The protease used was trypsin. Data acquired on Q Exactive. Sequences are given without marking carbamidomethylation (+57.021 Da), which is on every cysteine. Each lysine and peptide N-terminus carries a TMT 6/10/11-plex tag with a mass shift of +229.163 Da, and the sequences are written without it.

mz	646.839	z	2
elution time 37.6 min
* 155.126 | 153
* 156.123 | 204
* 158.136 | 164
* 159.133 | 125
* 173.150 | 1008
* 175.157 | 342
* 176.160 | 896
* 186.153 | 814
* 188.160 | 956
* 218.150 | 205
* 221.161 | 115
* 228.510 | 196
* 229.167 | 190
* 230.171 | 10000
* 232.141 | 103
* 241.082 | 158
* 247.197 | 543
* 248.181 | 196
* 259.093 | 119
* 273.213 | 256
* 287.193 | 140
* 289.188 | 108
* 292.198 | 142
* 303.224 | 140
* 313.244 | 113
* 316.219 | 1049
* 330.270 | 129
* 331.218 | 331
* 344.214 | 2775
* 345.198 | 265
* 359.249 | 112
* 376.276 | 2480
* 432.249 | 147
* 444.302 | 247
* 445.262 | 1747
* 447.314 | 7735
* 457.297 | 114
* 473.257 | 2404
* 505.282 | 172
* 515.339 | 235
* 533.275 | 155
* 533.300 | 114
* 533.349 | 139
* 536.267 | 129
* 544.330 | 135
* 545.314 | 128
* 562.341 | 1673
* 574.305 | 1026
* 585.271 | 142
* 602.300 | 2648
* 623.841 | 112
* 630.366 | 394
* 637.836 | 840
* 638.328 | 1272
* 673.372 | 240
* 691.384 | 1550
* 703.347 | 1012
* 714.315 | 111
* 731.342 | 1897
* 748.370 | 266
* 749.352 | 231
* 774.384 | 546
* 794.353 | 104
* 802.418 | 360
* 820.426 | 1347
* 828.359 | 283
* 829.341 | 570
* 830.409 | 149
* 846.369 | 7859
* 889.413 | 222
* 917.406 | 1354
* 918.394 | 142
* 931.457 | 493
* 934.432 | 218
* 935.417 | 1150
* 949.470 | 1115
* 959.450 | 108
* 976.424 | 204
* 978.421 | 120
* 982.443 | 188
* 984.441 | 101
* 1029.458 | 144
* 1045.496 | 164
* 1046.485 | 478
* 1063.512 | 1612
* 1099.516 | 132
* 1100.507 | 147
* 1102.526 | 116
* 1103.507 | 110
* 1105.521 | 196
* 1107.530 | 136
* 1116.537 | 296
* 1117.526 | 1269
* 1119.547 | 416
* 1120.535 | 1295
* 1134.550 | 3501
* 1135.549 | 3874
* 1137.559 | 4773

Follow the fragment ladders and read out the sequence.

The precursor's neutral mass is 1291.663 Da, given m/z 646.839 and charge 2+.

y ladder, starting at 19.018 for water plus a proton, read from the C-terminus:
y1 376.276: +357.258 = K(+229.16)
y2 447.314: +71.038 = A
y3 562.341: +115.027 = D
y4 691.384: +129.043 = E
y5 820.426: +129.042 = E
y6 949.470: +129.044 = E
Last y ion to MH+: 343.20 = N with the terminal +229.16

Reading the b ions from the N-terminus, with a proton (1.007) as the start:
b1 344.214: +343.207 = N with the terminal +229.16
b2 473.257: +129.043 = E
b3 602.300: +129.043 = E
b4 731.342: +129.042 = E
b5 846.369: +115.027 = D
b6 917.406: +71.037 = A
Between the last b ion and the whole peptide (MH+ - H2O): 357.25 = K(+229.16)

The peptide NEEEDAK is the match, with a theoretical mass of 1291.666 Da.

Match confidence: 0.99
Fragment assignments: tag ion 230.171 | EE-H2O internal 241.082 | EE internal 259.093 | a1 316.219 | b1 344.214 | y1-NH3 359.249 | y1 376.276 | a2 445.262 | y2 447.314 | b2 473.257 | y3-H2O 544.330 | y3-NH3 545.314 | y3 562.341 | a3 574.305 | b3-NH3 585.271 | b3 602.300 | precursor-H2O^2 637.836 | precursor-NH3^2 638.328 | y4-H2O 673.372 | y4 691.384 | a4 703.347 | b4-NH3 714.315 | b4 731.342 | y5-H2O 802.418 | y5 820.426 | b5-H2O 828.359 | b5-NH3 829.341 | b5 846.369 | a6 889.413 | b6 917.406 | y6-H2O 931.457 | y6 949.470